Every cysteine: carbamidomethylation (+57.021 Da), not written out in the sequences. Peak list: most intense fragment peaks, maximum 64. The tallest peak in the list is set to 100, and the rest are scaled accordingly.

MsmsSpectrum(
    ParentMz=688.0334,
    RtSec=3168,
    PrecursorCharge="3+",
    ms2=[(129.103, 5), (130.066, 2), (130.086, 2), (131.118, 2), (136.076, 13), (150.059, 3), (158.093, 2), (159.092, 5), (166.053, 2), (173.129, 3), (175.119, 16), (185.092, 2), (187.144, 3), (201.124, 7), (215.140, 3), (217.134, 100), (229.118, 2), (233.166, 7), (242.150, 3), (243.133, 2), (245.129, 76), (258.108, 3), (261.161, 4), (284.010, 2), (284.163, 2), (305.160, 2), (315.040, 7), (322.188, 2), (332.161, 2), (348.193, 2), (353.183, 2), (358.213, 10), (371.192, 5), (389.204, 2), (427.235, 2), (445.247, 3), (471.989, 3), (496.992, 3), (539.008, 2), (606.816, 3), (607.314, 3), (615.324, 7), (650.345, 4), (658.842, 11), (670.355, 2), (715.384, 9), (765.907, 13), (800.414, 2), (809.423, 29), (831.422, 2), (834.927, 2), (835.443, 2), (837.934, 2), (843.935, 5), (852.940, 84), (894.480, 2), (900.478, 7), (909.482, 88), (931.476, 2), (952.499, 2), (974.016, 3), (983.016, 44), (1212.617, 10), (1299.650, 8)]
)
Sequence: PFLSSTISPYYRQSLFR (firm)
Mods: none | Formula: C97H144N24O26 | Calculated mass: 2061.0684 Da | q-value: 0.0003 | Protein: Alpha-crystallin A chain (CRYAA, P02489) | Residues: 38-54 | Protein's organism: Homo sapiens | Neutral mass: 2061.078 Da | Peptide ends: one end was not made by the enzyme | Stretches of unproven order: P9-L15
Identified fragments:
- 217.134: a2
- 909.482: y15 2+
- 852.940: y14 2+
- 245.129: b2
- 983.016: y16 2+
- 809.423: y13 2+
- 175.119: y1
- 765.907: y12 2+
- 136.076: immonium Y
- 658.842: y10 2+
- 358.213: b3
- 1212.617: y9-NH3
- 715.384: y11 2+
- 1299.650: y10-NH3
- 233.166: int. FL-CO
- 201.124: int. LS
- 900.478: y15-H2O 2+
- 615.324: y9 2+
- 843.935: y14-H2O 2+
- 261.161: int. FL
- 445.247: b4
- 173.129: int. LS-CO
- 607.314: y9-NH3 2+ isotope
- 215.140: int. TI
- 606.816: y9-NH3 2+
- 974.016: y16-H2O 2+
- 187.144: int. TI-CO
- 322.188: y2
- 389.204: int. LSST
- 800.414: y13-H2O 2+
- 952.499: y7-NH3
- 427.235: b4-H2O
- 305.160: y2-NH3
- 185.092: int. SP
- 348.193: int. FLS
- 158.093: y1-NH3

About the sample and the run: The sample was prepared from Homo sapiens. The study quantifies dehydroalanine and dehydrobutyrine modifications on human lens proteins as a function of donor age and age-related nuclear cataract. Lenses from donors of different age groups, with or without cataract, were dissected into regions and fractionated by solubility before label-free proteomics. Recorded for this sample: material: lens fiber cells; extract: urea-insoluble fraction; lens region: inner nucleus. Digestion: trypsin. Data were collected with HCD fragmentation on Q Exactive.